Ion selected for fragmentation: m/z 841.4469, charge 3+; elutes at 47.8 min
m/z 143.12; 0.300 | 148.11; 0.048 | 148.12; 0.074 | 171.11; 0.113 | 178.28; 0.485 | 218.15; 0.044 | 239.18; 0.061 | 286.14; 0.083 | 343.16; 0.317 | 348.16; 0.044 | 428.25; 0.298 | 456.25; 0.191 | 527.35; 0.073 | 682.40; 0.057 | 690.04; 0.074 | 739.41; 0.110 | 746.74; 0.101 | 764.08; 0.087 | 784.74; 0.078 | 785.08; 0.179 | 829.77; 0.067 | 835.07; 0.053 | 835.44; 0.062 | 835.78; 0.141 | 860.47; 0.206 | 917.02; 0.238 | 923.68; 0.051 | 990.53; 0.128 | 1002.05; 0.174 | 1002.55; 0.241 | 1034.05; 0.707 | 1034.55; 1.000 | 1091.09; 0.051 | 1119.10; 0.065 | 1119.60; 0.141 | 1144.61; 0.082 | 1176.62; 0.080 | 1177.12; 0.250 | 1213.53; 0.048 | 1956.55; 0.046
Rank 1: GIDGISM[+15.9949]IELDQTDVVRHPLVAK
Confidence: strong
Elemental formula: C109H184N30O36S | Explained intensity: 77% | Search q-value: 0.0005 | Source protein: PhoH-like protein (phoH, P46343) | Position in protein: 288-310 | Organism: Bacillus subtilis | Measured neutral mass: 2521.319 Da
Peak identities: 1034.55 -> y(18)++ M+1, 1034.05 -> y(18)++, 343.16 -> b(4)+, 143.12 -> a(2)+, 428.25 -> a(5)+, 1002.55 -> y(18)-CH4SO++ M+1, 917.02 -> y(16)++, 860.47 -> y(15)++, 456.25 -> b(5)+, 785.08 -> y(21)+++ M+1, 1002.05 -> y(18)-CH4SO++, 835.78 -> precursor-NH3+++, 1119.60 -> y(20)++ M+1, 990.53 -> y(17)++, 171.11 -> b(2)+, 739.41 -> y(13)++, 286.14 -> b(3)+, 1144.61 -> y(21)-CH4SO++, 1176.62 -> y(21)++, 784.74 -> y(21)+++, 527.35 -> y(5)+, 1119.10 -> y(20)++, 835.44 -> precursor-H2O+++, 348.16 -> int. ISM[+15.9949], 218.15 -> y(2)+

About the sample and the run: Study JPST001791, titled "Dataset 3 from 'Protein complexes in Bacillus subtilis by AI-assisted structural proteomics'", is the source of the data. Biological source: Bacillus subtilis subsp. subtilis str. 168. Protein digestion was performed with trypsin. Instrument = Orbitrap Fusion Lumos.